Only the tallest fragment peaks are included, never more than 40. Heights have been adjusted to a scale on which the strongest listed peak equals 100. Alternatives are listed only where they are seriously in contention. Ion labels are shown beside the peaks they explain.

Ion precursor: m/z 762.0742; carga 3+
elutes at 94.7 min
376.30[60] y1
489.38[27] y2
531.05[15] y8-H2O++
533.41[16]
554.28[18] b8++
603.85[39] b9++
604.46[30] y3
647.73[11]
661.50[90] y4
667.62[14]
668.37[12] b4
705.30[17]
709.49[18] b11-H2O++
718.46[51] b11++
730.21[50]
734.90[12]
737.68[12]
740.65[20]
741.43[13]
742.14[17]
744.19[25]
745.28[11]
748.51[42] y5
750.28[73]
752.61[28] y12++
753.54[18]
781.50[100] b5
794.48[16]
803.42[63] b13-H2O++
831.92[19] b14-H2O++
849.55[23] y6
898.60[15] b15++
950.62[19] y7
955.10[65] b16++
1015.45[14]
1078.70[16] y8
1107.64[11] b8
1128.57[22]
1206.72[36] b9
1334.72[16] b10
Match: (+229.16)-YSSTLPNDVQTTSGDLK(+229.16) (almost certain, 99%)
PTMs: a TMT 6/10/11-plex tag on the N-terminus and a TMT 6/10/11-plex tag on K17; Theoretical neutral mass: 2283.2000 Da; Precursor mass error: +0.3 ppm; Bonds covered: 11 of 16; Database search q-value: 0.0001; Protein match: Mitochondrial nucleoid-associated protein 1 (MTNAP1, Q9BSJ5); Residues: 189-205; Species: Homo sapiens; Precursor neutral mass: 2283.201 Da; Residues whose order the peaks leave open: Y1-T4, P6-D8

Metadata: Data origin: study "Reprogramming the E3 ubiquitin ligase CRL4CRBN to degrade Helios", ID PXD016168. The sample comes from Homo sapiens. The study develops small-molecule molecular glues that reprogram the CRL4-CRBN E3 ligase to degrade the Treg transcription factor Helios. Global proteomics in Jurkat cells treated with DMSO (triplicate) or 1 µM of compound ALV1 or ALV2 for 4 hours assesses degradation selectivity, with all conditions multiplexed in one TMT 11-plex pool analysed as 24 fractions. Sample details: run type: fraction series; strain: Jurkat; material: cells; health: T-cell acute lymphoblastic leukemia cell line; time: 4 hours; tmt channels: vehicle (DMSO) x3, ALV1 1 µM, ALV2 1 µM; fraction: 14. Protease: trypsin. Spectra from Orbitrap Fusion Lumos, fragmentation method CID. Fragment m/z values are accurate only to about 0.5.